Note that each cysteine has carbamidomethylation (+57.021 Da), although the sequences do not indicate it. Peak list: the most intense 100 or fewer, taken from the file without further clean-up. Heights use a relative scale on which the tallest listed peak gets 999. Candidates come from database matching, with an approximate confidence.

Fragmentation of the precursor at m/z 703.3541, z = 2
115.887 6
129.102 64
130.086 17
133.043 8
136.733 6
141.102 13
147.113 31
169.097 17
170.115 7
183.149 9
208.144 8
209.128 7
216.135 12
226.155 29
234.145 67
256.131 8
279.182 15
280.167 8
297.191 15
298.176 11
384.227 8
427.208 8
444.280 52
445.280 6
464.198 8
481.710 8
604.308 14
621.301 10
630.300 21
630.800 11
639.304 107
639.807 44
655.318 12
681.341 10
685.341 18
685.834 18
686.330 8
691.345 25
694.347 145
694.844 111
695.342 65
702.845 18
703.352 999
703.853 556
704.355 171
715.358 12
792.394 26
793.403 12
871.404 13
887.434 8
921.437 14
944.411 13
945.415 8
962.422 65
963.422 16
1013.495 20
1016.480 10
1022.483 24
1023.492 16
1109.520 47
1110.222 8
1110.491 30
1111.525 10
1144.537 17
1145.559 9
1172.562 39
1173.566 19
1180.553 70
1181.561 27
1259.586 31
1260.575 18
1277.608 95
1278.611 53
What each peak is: 147.113 -> y1, 234.145 -> y2, 444.280 -> y4, 604.308 -> y5, 691.345 -> y6, 792.394 -> y7, 921.437 -> y8, 1022.483 -> y9, 1109.520 -> y10, 1180.553 -> y11, 1277.608 -> y12, 639.304 -> y12^2, 226.155 -> b2, 297.191 -> b3, 384.227 -> b4, 715.358 -> b7, 962.422 -> b9, 481.710 -> b9^2, 1172.562 -> b11, 1259.586 -> b12, 630.300 -> b12^2, 129.102 -> y1-H2O, 130.086 -> y1-NH3, 216.135 -> y2-H2O, 208.144 -> b2-H2O, 209.128 -> b2-NH3, 279.182 -> b3-H2O, 280.167 -> b3-NH3, 944.411 -> b9-H2O, 621.301 -> b12-H2O^2, 694.347 -> precursor-H2O^2, 703.352 -> precursor^2, 141.102 -> int(PA-CO), 169.097 -> int(PA), 256.131 -> int(PAS), 298.176 -> int(PLS), 133.043 -> imm C(cam), 445.280 -> y4+i, 630.800 -> b12^2+i, 639.807 -> y12^2+i, 694.844 -> precursor-H2O^2+i, 695.342 -> precursor-H2O^2+2i, 703.853 -> precursor^2+i, 704.355 -> precursor^2+2i, 793.403 -> y7+i, 945.415 -> b9-H2O+i, 963.422 -> b9+i, 1023.492 -> y9+i, 1173.566 -> b11+i, 1181.561 -> y11+i, 1278.611 -> y12+i
Plausible peptides:
- KPASTETSCPLSK (confidence 99%)
Mass error: +1.3 ppm
Share of listed intensity explained: 92%
Backbone bonds with an ion: 11 of 12
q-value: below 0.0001
From protein: Phosphatidylinositol 3,4,5-trisphosphate 5-phosphatase 2 (Inppl1, Q6P549)
Location: 919-931
Taxon: Mus musculus

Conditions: Taxonomy: Mus musculus. Conditions of this sample: material: primary myoblasts; genotype: floxed control (Tnf flox); time: 2 days differentiation; extract: cytoplasmic protein fraction. Protein cleavage by trypsin. The measurements used Orbitrap Exploris 480 as the mass spectrometer and HCD for fragmentation.